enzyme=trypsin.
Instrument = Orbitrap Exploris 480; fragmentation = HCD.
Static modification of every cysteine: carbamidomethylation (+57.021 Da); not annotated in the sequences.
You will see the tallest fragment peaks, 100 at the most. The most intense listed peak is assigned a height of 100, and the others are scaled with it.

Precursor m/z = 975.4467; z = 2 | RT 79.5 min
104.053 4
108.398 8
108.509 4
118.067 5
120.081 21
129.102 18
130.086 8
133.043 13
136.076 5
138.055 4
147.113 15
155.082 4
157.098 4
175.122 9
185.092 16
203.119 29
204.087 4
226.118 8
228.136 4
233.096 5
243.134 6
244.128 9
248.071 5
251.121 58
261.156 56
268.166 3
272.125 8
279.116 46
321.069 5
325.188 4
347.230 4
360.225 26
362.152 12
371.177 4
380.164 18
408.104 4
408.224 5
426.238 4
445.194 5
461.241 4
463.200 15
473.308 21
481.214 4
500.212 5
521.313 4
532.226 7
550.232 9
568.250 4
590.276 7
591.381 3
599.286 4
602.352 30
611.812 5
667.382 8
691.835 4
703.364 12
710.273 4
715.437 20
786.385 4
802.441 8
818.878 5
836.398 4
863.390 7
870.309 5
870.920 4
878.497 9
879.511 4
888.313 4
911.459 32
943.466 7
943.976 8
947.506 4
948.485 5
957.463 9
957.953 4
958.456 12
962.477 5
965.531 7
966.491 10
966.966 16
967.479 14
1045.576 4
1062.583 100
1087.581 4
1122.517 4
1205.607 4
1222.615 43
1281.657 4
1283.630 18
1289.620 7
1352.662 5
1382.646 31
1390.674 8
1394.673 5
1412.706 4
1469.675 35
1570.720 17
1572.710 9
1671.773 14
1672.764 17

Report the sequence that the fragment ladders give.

The precursor, m/z 975.4467 with charge state 2+, has neutral mass 1948.879 Da.

y ions read from the C-terminal end; the starting point is water plus a proton (19.018):
y1 147.113: +128.095 = K
y2 261.156: +114.043 = N
y3 360.225: +99.069 = V
y4 473.308: +113.083 = L/I
y5 602.352: +129.044 = E
y6 715.437: +113.085 = L/I
y7 878.497: +163.060 = Y
y8 965.531: +87.034 = S
y9 1062.583: +97.052 = P
y10 1222.615: +160.032 = C(+57.02)
y11 1382.646: +160.031 = C(+57.02)
y12 1469.675: +87.029 = S
y13 1570.720: +101.045 = T
y14 1671.773: +101.053 = T
The last y ion falls 278.11 short of MH+, which corresponds to a gap that may be F + M (this step gives no order)

Beginning at a proton (1.007), read the b ions from the N-terminus:
b2 279.116: +278.109 = a gap that may be D + Y, or F + M (this step gives no order)
b3 380.164: +101.048 = T
b4 481.214: +101.050 = T
b? 888.313: +407.099 = a gap, left open

These steps get as far as [gap 278.109]TTSCCPSYLELVNK, leaving the gaps open. L stands for leucine or isoleucine, which have the same mass.

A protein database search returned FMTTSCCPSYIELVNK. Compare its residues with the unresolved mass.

278.109: FM, 278.109 by calculation
The whole peptide comes to 1948.873 Da, against 1948.879 measured.

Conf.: very high
Matched peaks: 147.113 [y1+] | 261.156 [y2+] | 360.225 [y3+] | 473.308 [y4+] | 602.352 [y5+] | 715.437 [y6+] | 878.497 [y7+] | 965.531 [y8+] | 1062.583 [y9+] | 1222.615 [y10+] | 611.812 [y10++] | 1382.646 [y11+] | 1469.675 [y12+] | 1570.720 [y13+] | 1671.773 [y14+] | 836.398 [y14++] | 279.116 [b2+] | 380.164 [b3+] | 481.214 [b4+] | 888.313 [b7+] | 129.102 [y1-H2O+] | 130.086 [y1-NH3+] | 244.128 [y2-NH3+] | 362.152 [b3-H2O+] | 463.200 [b4-H2O+] | 550.232 [b5-H2O+] | 251.121 [a2+] | 157.098 [int. PS-CO] | 185.092 [int. PS] | 233.096 [int. MT] | 243.134 [int. IE] | 248.071 [int. SC] | 321.069 [int. CC] | 408.104 [int. SCC] | 461.241 [int. PSYI] | 703.364 [int. PSYIEL] | 104.053 [imm M] | 120.081 [imm F] | 133.043 [imm C(cam)] | 136.076 [imm Y] | 1672.764 [y14+ M+1]